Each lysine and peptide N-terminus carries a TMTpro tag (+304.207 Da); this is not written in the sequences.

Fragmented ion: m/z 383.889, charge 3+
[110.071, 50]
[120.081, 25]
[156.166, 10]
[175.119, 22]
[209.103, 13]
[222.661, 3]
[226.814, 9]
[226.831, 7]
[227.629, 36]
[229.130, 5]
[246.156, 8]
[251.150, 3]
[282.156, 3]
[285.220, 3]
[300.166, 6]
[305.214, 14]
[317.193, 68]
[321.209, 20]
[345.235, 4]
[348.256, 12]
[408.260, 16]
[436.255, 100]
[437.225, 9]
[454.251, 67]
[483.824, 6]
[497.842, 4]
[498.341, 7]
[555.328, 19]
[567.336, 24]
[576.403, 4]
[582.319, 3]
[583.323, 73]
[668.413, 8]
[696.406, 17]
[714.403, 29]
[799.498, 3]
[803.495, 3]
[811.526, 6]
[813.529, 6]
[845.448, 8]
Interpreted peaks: 110.07 imm. H | 120.08 imm. F | 175.12 y1 | 209.10 internal-HA | 227.63 y4++ | 229.13 y2-NH3 | 246.16 y2 | 251.15 internal-LH | 300.17 y3-NH3 | 305.21 tag ion | 317.19 y3 | 408.26 a1 | 436.26 b1 | 437.23 y4-NH3 | 454.25 y4 | 555.33 a2 | 567.34 y5 | 583.32 b2 | 668.41 a3 | 696.41 b3 | 714.40 y6
Suggested sequence: MFLHAAR, firm
Elemental formula: C46[13C]7H85N13[15N]2O11S; Monoisotopic mass: 1148.6449 Da; Protein: Pseudouridine synthase Rlu family protein (Bd1323, Q6MND5); Position in protein: 196-202; Species: Bdellovibrio bacteriovorus

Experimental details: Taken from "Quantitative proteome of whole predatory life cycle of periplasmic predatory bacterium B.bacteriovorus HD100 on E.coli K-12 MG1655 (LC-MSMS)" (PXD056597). Source organism: Bdellovibrio bacteriovorus HD100. Recorded for this sample: strain: HD100 and K-12 MG1655; material: cell pellet; genotype: wild type; medium: Ca/HEPES buffer. Peptides were generated by digestion with trypsin. Data were collected on Orbitrap Fusion Lumos.